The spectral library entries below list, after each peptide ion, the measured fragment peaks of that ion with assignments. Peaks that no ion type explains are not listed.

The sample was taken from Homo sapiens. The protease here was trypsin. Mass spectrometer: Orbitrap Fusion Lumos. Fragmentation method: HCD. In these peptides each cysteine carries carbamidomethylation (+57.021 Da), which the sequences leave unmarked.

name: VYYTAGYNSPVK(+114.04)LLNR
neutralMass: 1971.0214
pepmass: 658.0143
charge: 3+
data:
  - [1374.7676, 25, "y11"]
  - [1154.6615, 46, "y9"]
  - [1040.6230, 48, "y8"]
  - [953.5889, 100, "y7"]
  - [773.9164, 22, "y13++"]
  - [757.4629, 18, "y5"]
  - [515.3314, 16, "y4"]
  - [477.2980, 23, "y7++"]
  - [402.2408, 22, "y3"]
  - [289.1625, 20, "y2"]
  - [263.1384, 34, "b2"]
  - [235.1441, 85, "a2"]
  - [175.1193, 11, "y1"]
P(correct): 0.99